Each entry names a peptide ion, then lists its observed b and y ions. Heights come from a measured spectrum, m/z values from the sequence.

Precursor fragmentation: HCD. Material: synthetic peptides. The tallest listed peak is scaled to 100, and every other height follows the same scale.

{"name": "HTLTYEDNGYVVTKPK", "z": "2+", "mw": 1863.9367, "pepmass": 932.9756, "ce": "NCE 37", "ms2": [[147.113, 10, "y1"], [239.114, 85, "b2"], [244.166, 100, "y2"], [352.198, 10, "b3"], [372.261, 21, "y3"], [473.308, 18, "y4"], [671.445, 9, "y6"], [860.378, 15, "b7"], [1031.443, 31, "b9"], [1194.506, 31, "b10"], [1293.575, 19, "b11"]]}

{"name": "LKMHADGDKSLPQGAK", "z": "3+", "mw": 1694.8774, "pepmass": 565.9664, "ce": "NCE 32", "ms2": [[147.113, 24, "y1"], [242.186, 16, "b2"], [250.645, 4, "y5 2+"], [275.171, 12, "y3"], [373.227, 9, "b3"], [414.751, 6, "y8 2+"], [498.750, 9, "b9 2+"], [500.283, 53, "y5"], [500.775, 22, "y10 2+"], [510.286, 4, "b4"], [542.266, 9, "b10 2+"], [558.288, 3, "y11 2+"], [593.807, 14, "y12 2+"], [598.808, 10, "b11 2+"], [613.367, 11, "y6"], [662.336, 51, "y13 2+"], [696.350, 12, "b6"], [700.399, 27, "y7"], [727.856, 100, "y14 2+"], [775.393, 4, "b15 2+"], [791.904, 17, "y15 2+"], [828.494, 4, "y8"], [868.398, 10, "b8"], [996.493, 3, "b9"], [1000.542, 4, "y10"], [1083.525, 3, "b10"], [1115.569, 6, "y11"], [1186.606, 8, "y12"]]}

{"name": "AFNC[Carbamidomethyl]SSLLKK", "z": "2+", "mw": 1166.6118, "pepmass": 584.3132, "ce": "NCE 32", "ms2": [[147.113, 69, "y1"], [219.113, 39, "b2"], [275.208, 26, "y2"], [333.156, 12, "b3"], [388.292, 14, "y3"], [418.239, 10, "y7 2+"], [475.260, 40, "y8 2+"], [501.376, 6, "y4"], [548.795, 53, "y9 2+"], [588.408, 14, "y5"], [675.440, 37, "y6"], [835.471, 63, "y7"], [949.514, 100, "y8"], [1021.514, 6, "b9"]]}

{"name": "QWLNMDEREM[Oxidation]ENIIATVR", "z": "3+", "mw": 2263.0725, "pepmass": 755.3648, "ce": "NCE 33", "ms2": [[175.119, 58, "y1"], [315.145, 21, "b2"], [375.235, 18, "y3"], [446.272, 56, "y4"], [559.356, 95, "y5"], [672.440, 18, "y6"], [674.356, 24, "y11 2+"], [738.877, 43, "y12 2+"], [786.483, 28, "y7"], [796.391, 25, "y13 2+"], [853.369, 7, "b13 2+"], [861.911, 27, "y14 2+"], [909.911, 6, "b14 2+"], [915.526, 7, "y8"], [918.933, 100, "y15 2+"], [975.475, 68, "y16 2+"], [1068.514, 18, "y17 2+"]]}

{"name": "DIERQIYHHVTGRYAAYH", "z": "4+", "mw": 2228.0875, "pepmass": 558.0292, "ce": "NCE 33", "ms2": [[156.077, 100, "y1"], [229.118, 9, "b2"], [312.642, 1, "y5 2+"], [319.140, 8, "y2"], [321.664, 3, "b5 2+"], [378.206, 1, "b6 2+"], [390.177, 2, "y3"], [392.197, 37, "y10 3+"], [419.204, 1, "y7 2+"], [437.883, 14, "y11 3+"], [461.214, 4, "y4"], [469.728, 12, "y8 2+"], [492.237, 2, "y12 3+"], [514.262, 10, "b4"], [519.262, 31, "y9 2+"], [528.267, 10, "b8 2+"], [529.932, 1, "y13 3+"], [535.946, 4, "b13 3+"], [587.791, 36, "y10 2+"], [596.797, 10, "b9 2+"], [613.980, 6, "b15 3+"], [624.278, 2, "y5"], [624.652, 1, "y15 3+"], [637.659, 16, "b16 3+"], [642.321, 12, "b5"], [646.331, 4, "b10 2+"], [656.321, 12, "y11 2+"], [667.666, 7, "y16 3+"], [692.013, 14, "b17 3+"], [737.852, 3, "y12 2+"], [755.405, 13, "b6"], [837.400, 1, "y7"], [918.468, 15, "b7"], [920.466, 3, "b15 2+"], [938.448, 7, "y8"], [955.985, 10, "b16 2+"], [1037.516, 4, "y9"], [1055.527, 14, "b8"], [1057.538, 2, "y17 2+"], [1174.575, 1, "y10"]]}

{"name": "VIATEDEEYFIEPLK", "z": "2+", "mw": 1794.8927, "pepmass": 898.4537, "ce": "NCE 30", "ms2": [[147.113, 26, "y1"], [213.160, 59, "b2"], [284.197, 24, "b3"], [357.250, 100, "y3"], [486.292, 43, "y4"], [599.376, 16, "y5"], [746.445, 29, "y6"], [792.377, 11, "y13 2+"], [909.508, 30, "y7"], [1038.551, 20, "y8"], [1167.593, 19, "y9"], [1282.620, 46, "y10"], [1411.663, 45, "y11"], [1512.710, 18, "y12"], [1583.748, 38, "y13"]]}

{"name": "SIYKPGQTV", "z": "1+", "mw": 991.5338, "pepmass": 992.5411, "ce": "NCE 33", "ms2": [[201.123, 19, "b2"], [364.187, 8, "b3"], [404.214, 5, "y4"], [501.267, 100, "y5"], [589.334, 9, "b5"], [629.362, 24, "y6"], [792.425, 8, "y7"]]}

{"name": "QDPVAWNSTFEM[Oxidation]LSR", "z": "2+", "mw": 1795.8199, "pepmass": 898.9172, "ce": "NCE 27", "ms2": [[175.119, 4, "y1"], [244.093, 18, "b2"], [262.151, 6, "y2"], [341.146, 5, "b3"], [375.235, 5, "y3"], [440.214, 12, "b4"], [511.251, 24, "b5"], [522.270, 6, "y4"], [643.795, 2, "y10 2+"], [651.313, 7, "y5"], [679.314, 4, "y11 2+"], [697.330, 15, "b6"], [777.375, 100, "y13 2+"], [798.381, 10, "y6"], [811.373, 4, "b7"], [834.888, 3, "y14 2+"], [899.429, 66, "y7"], [986.461, 27, "y8"], [1100.504, 55, "y9"], [1146.521, 1, "b10"], [1286.583, 48, "y10"], [1357.620, 32, "y11"], [1456.689, 3, "y12"], [1553.742, 7, "y13"]]}